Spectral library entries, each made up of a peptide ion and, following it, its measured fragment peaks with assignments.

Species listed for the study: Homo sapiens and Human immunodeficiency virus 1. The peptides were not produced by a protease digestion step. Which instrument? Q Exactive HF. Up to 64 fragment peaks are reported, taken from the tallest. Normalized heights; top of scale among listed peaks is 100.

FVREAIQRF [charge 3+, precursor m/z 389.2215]
84.045, 3 (immonium E-H2O)
84.081, 3
86.097, 61 (immonium L/I)
104.071, 3
110.072, 2
115.087, 2
120.081, 100 (immonium F)
129.102, 4
136.076, 3
167.081, 2
201.134, 2
205.101, 3
219.149, 17 (a2)
236.103, 3
239.150, 3
247.144, 2 (b2)
251.114, 2
254.113, 4
268.140, 5 (internal RE-H2O)
285.167, 4 (internal QR)
286.151, 3 (internal RE)
303.178, 11
305.161, 2 (y2-NH3)
322.188, 7 (y2)
331.165, 4
357.188, 3 (internal REA)
385.219, 2 (internal VRE)
393.235, 6
403.245, 4 (b3)
415.209, 2
427.254, 3
432.235, 3 (y3-H2O)
433.219, 11 (y3-NH3)
450.245, 70 (y3)
451.745, 4 (y7-NH3(2+))
456.256, 4 (internal VREA)
466.277, 4
478.325, 5
500.788, 6 (b8(2+))
501.278, 4 (y8-NH3(2+))
504.293, 6 (a4)
506.320, 17
532.288, 9 (b4)
557.319, 2
563.330, 16 (y4)
569.340, 2
575.329, 36 (a5)
579.361, 4
603.324, 50 (b5)
634.367, 4 (y5)
650.433, 2
672.392, 6
678.430, 4
688.414, 21 (a6)
716.408, 3 (b6)
741.414, 2
755.413, 2
763.409, 3 (y6)
772.442, 11
871.510, 18
919.510, 51 (y7)
973.556, 3
983.542, 2 (b8-NH3)
1018.578, 88 (y8)
Chance of being right: 0.99

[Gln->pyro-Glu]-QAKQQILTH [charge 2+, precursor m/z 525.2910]
74.060, 17 (immonium T)
84.044, 4 (a1)
84.081, 30 (immonium K-NH3)
86.096, 22 (immonium L/I)
101.071, 6 (immonium Q)
104.070, 29
110.071, 39 (immonium H)
112.050, 5
122.081, 6
129.102, 80
136.075, 17
145.097, 9
152.056, 7
156.076, 100 (y1)
157.133, 4
165.054, 14
171.112, 6
173.092, 8
182.081, 32
213.500, 3
222.123, 3
239.113, 17 (y2-H2O)
239.154, 4
257.124, 42 (y2)
265.118, 6
283.041, 5
283.128, 12
311.171, 10 (b3)
328.197, 4 (internal AKQ)
334.138, 4
352.197, 4 (y3-H2O)
353.181, 6
358.702, 4
370.207, 23 (y3)
421.218, 8 (b4-H2O)
422.202, 6 (b4-NH3)
424.254, 3
439.229, 11 (b4)
461.236, 4
481.250, 4
483.291, 12 (y4)
508.287, 18
567.287, 5 (b5)
588.334, 4
594.322, 6 (y5-NH3)
611.350, 6 (y5)
619.344, 4
631.343, 12
652.376, 4 (a6)
680.371, 10 (b6)
716.396, 26
721.397, 6 (y6-H2O)
722.379, 7 (y6-NH3)
734.406, 9
739.407, 5 (y6)
793.454, 6 (b7)
844.488, 6
867.509, 10 (y7)
876.488, 4 (b8-H2O)
894.502, 4 (b8)
947.517, 5
1031.557, 9
1032.543, 6
1049.571, 66 (prec)
Chance of being right: 0.99

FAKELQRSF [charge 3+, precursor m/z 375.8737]
84.045, 2 (immonium E-H2O)
84.081, 8 (immonium K-NH3)
86.097, 9 (immonium L/I)
103.054, 4
104.071, 5
110.072, 2
120.081, 100 (immonium F)
122.081, 1
129.102, 31
136.076, 1
155.118, 1
166.086, 4 (y1)
183.113, 1
191.118, 6 (a2)
200.139, 8 (internal AK)
219.113, 2 (b2)
240.134, 1
251.139, 1
253.118, 1 (y2)
286.140, 1
311.171, 1 (internal AKE-H2O)
329.182, 3 (internal AKE)
407.232, 1
409.219, 6 (y3)
414.271, 2
476.250, 3 (b4)
520.251, 4 (y4-NH3)
537.278, 10 (y4)
561.339, 4
632.334, 2
650.362, 12 (y5)
760.430, 2
761.394, 4 (y6-H2O)
762.374, 3 (y6-NH3)
779.404, 23 (y6)
831.467, 3
890.470, 4 (y7-NH3)
907.497, 12 (y7)
960.525, 6 (b8)
962.509, 1
976.593, 1
978.536, 26 (y8)
1123.654, 1
Chance of being right: 0.99

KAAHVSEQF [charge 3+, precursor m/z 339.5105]
72.081, 17 (immonium V)
79.021, 4
84.044, 50 (immonium E-H2O)
84.081, 28 (immonium K-NH3)
86.096, 19
101.071, 8 (immonium Q)
104.070, 8
110.071, 11 (immonium H)
115.087, 15
120.081, 87 (immonium F)
122.081, 5
129.102, 16
136.076, 19
143.081, 7
155.019, 7
156.076, 9
166.086, 23 (y1)
167.954, 17
183.969, 5
185.965, 100
186.091, 5
187.960, 36
203.102, 3
207.113, 10
217.081, 5
218.174, 8
231.113, 7
235.107, 11
249.159, 13
260.883, 7
261.940, 40
278.894, 14
279.951, 56
280.140, 3 (internal AAH)
309.894, 4
363.213, 5
391.208, 6 (b4-NH3)
408.235, 9 (b4)
490.928, 4
507.303, 11 (b5)
522.752, 11
559.297, 8
576.325, 7 (b6-H2O)
577.272, 3
577.308, 11 (b6-NH3)
592.917, 4
594.336, 21 (b6)
596.314, 34
677.372, 7
688.339, 28
705.366, 49 (b7-H2O)
709.399, 7
723.378, 25 (b7)
740.403, 11
757.409, 4
771.376, 6
788.403, 6
799.371, 4 (y7-H2O)
816.397, 6
834.407, 3 (b8-NH3)
835.479, 4
918.443, 29
935.471, 21
1014.589, 6
Chance of being right: 0.99